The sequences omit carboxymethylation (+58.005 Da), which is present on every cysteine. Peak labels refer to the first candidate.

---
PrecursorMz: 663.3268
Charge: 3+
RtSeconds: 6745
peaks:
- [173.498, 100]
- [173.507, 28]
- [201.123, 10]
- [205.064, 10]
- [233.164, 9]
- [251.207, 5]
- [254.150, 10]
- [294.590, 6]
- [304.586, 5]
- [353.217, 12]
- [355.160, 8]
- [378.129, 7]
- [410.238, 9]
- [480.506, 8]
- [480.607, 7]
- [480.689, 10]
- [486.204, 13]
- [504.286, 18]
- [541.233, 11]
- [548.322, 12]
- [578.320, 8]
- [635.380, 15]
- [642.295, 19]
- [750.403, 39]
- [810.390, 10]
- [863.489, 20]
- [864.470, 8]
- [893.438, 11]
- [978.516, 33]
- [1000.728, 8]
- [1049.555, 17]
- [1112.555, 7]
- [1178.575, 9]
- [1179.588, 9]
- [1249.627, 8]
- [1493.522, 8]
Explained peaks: [(635.38, "y5"), (750.40, "y6"), (863.49, "y7"), (978.52, "y8"), (1049.56, "y9"), (1178.58, "y10"), (1249.63, "y11"), (486.20, "b5"), (642.30, "b7"), (810.39, "b9"), (205.06, "a2"), (254.15, "int. PGV"), (353.22, "int. PGVV"), (355.16, "int. GPAE"), (378.13, "int. DFD"), (410.24, "int. PGVVG"), (1179.59, "y10 iso1")]
Sequence: CAPGVVGPAEADIDFDIIK
Confidence in the match: confident, 99%
PTMs: only the fixed ones
Chemical formula: C88H138N20O30S
Calculated monoisotopic mass: 1986.9608 Da
Error: -1.1 ppm
Matched intensity: 47%
Bond coverage: 9 of 18
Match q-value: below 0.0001
Precursor neutral mass: 1986.959 Da
Order not fixed by the main ion series: C1-V5, V6-G7, F15-K19

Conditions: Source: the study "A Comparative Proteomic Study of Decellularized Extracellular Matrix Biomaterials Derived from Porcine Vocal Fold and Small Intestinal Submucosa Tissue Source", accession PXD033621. The analysed material came from Sus scrofa. Sample conditions: material: vocal fold; treatment: native (not decellularized). Protein cleavage by trypsin. Tandem mass spectra were obtained on Orbitrap Fusion.